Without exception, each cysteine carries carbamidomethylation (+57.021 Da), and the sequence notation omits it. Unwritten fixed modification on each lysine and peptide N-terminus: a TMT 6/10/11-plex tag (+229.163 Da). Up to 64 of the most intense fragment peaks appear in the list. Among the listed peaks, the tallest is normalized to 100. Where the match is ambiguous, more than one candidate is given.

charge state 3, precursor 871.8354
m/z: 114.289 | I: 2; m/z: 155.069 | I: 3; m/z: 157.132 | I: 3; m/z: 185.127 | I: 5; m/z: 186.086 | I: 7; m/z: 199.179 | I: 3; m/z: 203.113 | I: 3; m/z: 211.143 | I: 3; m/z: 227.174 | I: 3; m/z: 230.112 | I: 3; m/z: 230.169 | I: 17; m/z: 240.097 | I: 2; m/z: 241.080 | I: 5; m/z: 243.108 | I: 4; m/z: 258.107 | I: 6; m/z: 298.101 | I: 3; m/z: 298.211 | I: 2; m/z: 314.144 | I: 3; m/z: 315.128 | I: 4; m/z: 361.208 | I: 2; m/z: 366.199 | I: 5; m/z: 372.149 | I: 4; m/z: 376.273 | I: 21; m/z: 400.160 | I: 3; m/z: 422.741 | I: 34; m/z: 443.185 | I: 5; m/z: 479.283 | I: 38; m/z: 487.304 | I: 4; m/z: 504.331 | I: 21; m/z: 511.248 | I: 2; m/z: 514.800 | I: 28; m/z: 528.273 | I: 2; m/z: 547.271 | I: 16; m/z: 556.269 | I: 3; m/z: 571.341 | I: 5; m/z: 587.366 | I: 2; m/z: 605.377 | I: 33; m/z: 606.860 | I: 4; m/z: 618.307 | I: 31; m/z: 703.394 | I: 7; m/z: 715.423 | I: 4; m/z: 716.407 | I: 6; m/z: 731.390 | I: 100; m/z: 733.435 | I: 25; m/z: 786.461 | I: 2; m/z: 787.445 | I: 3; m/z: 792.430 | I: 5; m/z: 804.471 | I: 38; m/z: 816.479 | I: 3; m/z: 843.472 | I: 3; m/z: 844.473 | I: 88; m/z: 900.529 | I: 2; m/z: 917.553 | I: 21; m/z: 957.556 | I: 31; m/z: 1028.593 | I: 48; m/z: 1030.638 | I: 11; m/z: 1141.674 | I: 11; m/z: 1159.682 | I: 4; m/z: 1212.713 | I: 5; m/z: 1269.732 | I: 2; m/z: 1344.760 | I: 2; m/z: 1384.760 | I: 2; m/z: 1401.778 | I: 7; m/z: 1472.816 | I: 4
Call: MADAIILAIAGGQELLAQTQK
Chance of being right: 99%
Other contenders: none close
Share of listed intensity explained: 81% | Cleavages seen: 18 of 20 | Stretches of unproven order: A2-D3, G12-Q13
Fragment annotation: 731.390 is b5, 844.473 is b6, 1028.593 is b8, 804.471 is y5, 605.377 is y3, 957.556 is b7, 618.307 is b4, 733.435 is y4, 917.553 is y6, 376.273 is y1, 504.331 is y2, 230.169 is whole tag, 547.271 is b3, 1141.674 is b9, 1030.638 is y7, 186.086 is int GQ, 703.394 is a5, 1401.778 is y11, 258.107 is int QE, 716.407 is y4-NH3, 571.341 is y8-H2O++, 1212.713 is b10, 185.127 is int AI, 715.423 is y4-H2O, 243.108 is int GGQ, 1159.682 is y8, 372.149 is int GGQE, 487.304 is y2-NH3, 1472.816 is y12, 315.128 is int GQE, 227.174 is int II, 314.144 is int AGGQ, 157.132 is int AI-CO, 787.445 is y5-NH3, 199.179 is int II-CO, 230.112 is int QT, 816.479 is a6, 786.461 is y5-H2O, 587.366 is y3-H2O, 1384.760 is y11-NH3, 1344.760 is y10, 298.211 is int AII, 1269.732 is b11, 240.097 is int QE-H2O, 900.529 is y6-NH3, 361.208 is b1

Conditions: Peptides were generated by digestion with trypsin. Fragmentation | HCD.